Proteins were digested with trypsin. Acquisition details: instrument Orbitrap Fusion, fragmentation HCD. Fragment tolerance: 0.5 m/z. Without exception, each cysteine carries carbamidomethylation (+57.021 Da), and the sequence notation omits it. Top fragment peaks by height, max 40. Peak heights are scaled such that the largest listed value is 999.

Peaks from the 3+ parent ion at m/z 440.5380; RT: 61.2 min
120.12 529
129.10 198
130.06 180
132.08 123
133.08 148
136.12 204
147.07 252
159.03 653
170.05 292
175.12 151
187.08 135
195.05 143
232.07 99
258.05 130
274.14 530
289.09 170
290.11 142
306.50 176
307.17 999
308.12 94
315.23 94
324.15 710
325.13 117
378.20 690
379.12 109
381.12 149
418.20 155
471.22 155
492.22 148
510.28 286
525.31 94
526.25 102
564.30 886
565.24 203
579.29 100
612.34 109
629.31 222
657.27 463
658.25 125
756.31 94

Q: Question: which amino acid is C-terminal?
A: It is lysine (K).

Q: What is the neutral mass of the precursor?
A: By the relation M = (m/z − 1.00728) × 3, M is 1318.592 Da.

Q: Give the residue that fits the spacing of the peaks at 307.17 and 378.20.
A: Delta = 71.03; match: alanine (A) (residue mass 71.04).

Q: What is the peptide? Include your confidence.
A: WHGEFVWACK (99%)

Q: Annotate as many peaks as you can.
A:
120.12 F immonium
129.10 y1-H2O
147.07 y1
159.03 W immonium
307.17 y2
324.15 b2
378.20 y3
379.12 y3 M+1
381.12 b3
492.22 b4-H2O
510.28 b4
564.30 y4
565.24 y4 M+1
657.27 b5
658.25 b5 M+1
756.31 b6

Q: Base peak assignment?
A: m/z 307.17, ion y2, the last 2 residues (CK), charge 1+.

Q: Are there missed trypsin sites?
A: The peptide contains none.